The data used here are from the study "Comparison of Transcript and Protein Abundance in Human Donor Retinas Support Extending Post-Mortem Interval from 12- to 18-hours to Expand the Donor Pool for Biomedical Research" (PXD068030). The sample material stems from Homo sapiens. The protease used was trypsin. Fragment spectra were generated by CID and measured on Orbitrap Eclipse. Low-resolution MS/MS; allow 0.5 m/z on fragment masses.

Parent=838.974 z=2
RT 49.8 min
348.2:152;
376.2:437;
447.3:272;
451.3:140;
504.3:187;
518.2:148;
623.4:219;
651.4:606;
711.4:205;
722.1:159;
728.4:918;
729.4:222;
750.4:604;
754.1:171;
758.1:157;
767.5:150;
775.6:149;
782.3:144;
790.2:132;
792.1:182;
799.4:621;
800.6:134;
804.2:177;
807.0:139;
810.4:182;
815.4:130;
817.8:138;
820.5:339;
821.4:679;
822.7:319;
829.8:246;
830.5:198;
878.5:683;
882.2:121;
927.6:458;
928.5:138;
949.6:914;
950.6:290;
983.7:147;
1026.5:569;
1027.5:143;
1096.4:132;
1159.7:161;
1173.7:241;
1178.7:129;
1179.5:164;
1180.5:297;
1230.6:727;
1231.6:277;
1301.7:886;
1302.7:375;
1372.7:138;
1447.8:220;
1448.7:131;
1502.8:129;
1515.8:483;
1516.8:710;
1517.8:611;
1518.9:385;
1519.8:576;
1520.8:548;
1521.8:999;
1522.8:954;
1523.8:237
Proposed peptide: [+304.2071]-AAGFVQAPLSQQR
Confidence: 99%
Explained intensity: 51%; Bonds covered: 9 of 12; Protein match: Basigin (BSG, P35613); Location: 22-34; Order not shown by the fragments: P8-L9, S10-Q12
Assignments:
348.2 a1
376.2 b1
447.3 b2
504.3 b3
518.2 y4
623.4 a4
651.4 b4
711.4 y6-NH3
728.4 y6
729.4 y6 13C
750.4 b5
799.4 y7
800.6 y7 13C
829.8 prec-H2O^2
878.5 b6
927.6 y8
928.5 y8 13C
949.6 b7
950.6 b7 13C
1026.5 y9
1027.5 y9 13C
1159.7 b9
1173.7 y10
1230.6 y11
1231.6 y11 13C
1301.7 y12
1302.7 y12 13C
1502.8 b12